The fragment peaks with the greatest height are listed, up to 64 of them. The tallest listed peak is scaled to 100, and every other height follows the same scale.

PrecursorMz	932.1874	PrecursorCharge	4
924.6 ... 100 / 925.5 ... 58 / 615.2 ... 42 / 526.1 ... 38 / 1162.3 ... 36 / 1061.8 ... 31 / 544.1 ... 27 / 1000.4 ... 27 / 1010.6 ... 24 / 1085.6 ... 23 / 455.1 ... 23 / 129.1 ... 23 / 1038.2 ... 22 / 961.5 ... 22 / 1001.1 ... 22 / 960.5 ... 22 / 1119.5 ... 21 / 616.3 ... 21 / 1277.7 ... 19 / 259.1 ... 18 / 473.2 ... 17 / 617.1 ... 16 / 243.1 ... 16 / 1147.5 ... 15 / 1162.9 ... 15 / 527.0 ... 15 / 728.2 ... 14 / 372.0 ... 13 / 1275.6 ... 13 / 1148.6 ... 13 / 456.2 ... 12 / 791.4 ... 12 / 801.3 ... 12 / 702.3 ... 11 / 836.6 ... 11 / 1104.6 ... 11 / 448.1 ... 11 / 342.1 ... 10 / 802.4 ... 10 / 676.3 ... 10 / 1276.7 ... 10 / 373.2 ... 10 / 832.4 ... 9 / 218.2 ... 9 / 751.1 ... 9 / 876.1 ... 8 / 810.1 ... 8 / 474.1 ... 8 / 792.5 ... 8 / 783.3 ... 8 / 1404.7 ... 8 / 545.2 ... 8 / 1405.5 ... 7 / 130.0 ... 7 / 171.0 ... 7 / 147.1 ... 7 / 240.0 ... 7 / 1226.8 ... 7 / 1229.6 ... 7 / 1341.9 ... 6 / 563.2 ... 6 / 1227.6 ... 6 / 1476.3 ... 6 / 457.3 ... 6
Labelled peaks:
- 147.1: y1
- 218.2: y2
- 448.1: y4
- 563.2: y5
- 676.3: y6
- 791.4: y7
- 961.5: y9
- 1147.5: y11
- 1275.6: y12
- 1404.7: y13
- 832.4: y16++
- 876.1: y17++
- 924.6: y18++
- 1010.6: y20++
- 1104.6: y22++
- 1162.3: y23++
- 1226.8: y24++
- 1000.4: y29+++
- 1038.2: y30+++
- 1061.8: y31+++
- 243.1: b2
- 372.0: b3
- 473.2: b4
- 544.1: b5
- 615.2: b6
- 728.2: b7
- 702.3: b13++
- 129.1: y1-H2O
- 455.1: b4-H2O
- 526.1: b5-H2O
- 527.0: b5-H2O 13C
- 616.3: b6 13C
- 792.5: y7 13C
- 1148.6: y11 13C
- 1276.7: y12 13C
Proposed sequence: (+42.01)-AEETAALSTEKTEDTSTAPSTSAEKADGIDIDTEAK
Assignment confidence: 99%
Modified residues: acetylation on the N-terminus
Precursor error: +0.8 ppm
Explained intensity: 64%
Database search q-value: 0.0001

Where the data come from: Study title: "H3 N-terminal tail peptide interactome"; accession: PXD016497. This one is from Xenopus laevis. Proteolysis: trypsin. Fragmentation: HCD; instrument: Orbitrap Fusion. Fragments were measured at unit resolution, so match them within 0.5 m/z.